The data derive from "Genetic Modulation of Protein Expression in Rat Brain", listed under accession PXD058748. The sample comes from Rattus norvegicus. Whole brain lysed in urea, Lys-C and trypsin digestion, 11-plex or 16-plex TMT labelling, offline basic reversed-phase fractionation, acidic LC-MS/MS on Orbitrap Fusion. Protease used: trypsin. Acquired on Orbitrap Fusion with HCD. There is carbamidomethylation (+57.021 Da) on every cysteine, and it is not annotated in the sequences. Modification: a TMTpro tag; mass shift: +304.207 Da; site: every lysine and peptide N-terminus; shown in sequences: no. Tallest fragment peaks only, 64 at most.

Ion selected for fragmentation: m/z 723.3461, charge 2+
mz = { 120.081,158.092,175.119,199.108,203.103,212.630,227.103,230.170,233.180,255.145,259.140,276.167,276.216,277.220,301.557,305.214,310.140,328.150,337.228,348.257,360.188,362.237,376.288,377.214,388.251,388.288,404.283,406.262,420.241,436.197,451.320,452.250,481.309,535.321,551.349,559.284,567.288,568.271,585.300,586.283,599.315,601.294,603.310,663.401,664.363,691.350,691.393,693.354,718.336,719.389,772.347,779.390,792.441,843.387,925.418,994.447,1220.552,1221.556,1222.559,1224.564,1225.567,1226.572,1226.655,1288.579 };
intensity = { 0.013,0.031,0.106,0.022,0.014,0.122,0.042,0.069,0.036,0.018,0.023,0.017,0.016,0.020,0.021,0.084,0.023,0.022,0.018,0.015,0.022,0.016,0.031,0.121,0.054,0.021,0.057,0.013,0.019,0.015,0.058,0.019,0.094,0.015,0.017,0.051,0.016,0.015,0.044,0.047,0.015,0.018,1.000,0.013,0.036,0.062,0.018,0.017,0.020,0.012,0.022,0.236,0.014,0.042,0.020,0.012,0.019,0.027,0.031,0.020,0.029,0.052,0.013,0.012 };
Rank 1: M(ox)FEDPETTR
ID confidence: 0.99
Elemental formula: C55[13C]7H97N13[15N]2O22S
Calculated monoisotopic mass: 1444.6829 Da
Cleavages seen: 7 of 8
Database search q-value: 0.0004
Measured neutral mass: 1444.678 Da
Residues whose order the peaks leave open: P5-E6
Annotation:
ion	m/z
y1	175.119
y2	276.167
y3	377.214
y5	603.310
y6	718.336
y8	994.447
b1	452.250
b2	599.315
b4	843.387
y1-NH3	158.092
y2-NH3	259.140
y3-NH3	360.188
y5-H2O	585.300
y5-NH3	586.283
b2-CH4SO	535.321
b3-CH4SO	664.363
b4-CH4SO	779.390
precursor-CH4SO++	691.350
int. PE-CO	199.108
int. TT	203.103
int. PE	227.103
int. PET-H2O	310.140
int. PET	328.150
imm(F)	120.081
cleaved tag	305.214